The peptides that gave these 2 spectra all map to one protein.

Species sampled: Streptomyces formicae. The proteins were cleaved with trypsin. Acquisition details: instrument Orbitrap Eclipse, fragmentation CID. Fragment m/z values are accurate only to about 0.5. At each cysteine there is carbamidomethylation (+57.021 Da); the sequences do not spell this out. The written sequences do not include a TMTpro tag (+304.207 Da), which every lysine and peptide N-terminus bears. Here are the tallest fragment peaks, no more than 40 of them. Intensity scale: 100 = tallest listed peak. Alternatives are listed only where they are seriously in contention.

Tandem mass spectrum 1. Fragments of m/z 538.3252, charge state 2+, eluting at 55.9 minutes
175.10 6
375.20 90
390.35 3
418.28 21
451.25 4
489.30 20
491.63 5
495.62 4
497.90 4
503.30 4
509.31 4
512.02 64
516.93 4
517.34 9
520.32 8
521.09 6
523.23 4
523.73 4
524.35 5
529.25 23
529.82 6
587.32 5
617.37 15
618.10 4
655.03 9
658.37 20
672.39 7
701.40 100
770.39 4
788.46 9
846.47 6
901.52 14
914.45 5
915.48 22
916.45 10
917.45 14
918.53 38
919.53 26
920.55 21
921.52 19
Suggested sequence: IAPDSLR
Probability: 98%
Marked peaks:
| m/z | ion |
|---|---|
| 175.10 | y1 |
| 375.20 | y3 |
| 390.35 | a1 |
| 418.28 | b1 |
| 489.30 | b2 |
| 529.25 | precursor-H2O²⁺ |
| 587.32 | y5 |
| 658.37 | y6 |
| 701.40 | b4 |
| 770.39 | b5-H2O |
| 788.46 | b5 |
| 901.52 | b6 |

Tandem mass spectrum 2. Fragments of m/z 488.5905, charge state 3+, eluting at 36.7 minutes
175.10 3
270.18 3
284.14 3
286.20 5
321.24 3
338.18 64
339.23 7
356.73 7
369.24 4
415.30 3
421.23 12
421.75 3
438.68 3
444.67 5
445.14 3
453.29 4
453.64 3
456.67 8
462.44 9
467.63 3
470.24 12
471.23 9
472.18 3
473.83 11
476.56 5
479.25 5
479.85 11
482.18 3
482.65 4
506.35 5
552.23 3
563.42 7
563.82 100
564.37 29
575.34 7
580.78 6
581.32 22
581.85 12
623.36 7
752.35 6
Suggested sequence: AAGAHEAVDYR
Probability: 99%
Marked peaks:
| m/z | ion |
|---|---|
| 175.10 | y1 |
| 338.18 | y2 |
| 356.73 | b5²⁺ |
| 421.23 | b6²⁺ |
| 445.14 | y7²⁺ |
| 453.29 | y3 |
| 506.35 | b8²⁺ |
| 552.23 | y4 |
| 563.82 | b9²⁺ |
| 575.34 | b4 |
| 623.36 | y5 |
| 752.35 | y6 |

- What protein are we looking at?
  Bifunctional protein: zinc-containing alcohol dehydrogenase, quinone oxidoreductase (NADPH:quinone reductase), Similar to arginate lyase (KY5_7318, A0A291QLE4).

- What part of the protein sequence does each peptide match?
  IAPDSLR (145-151), AAGAHEAVDYR (194-204).

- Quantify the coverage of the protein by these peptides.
  They cover 18 of 337 residues (5%).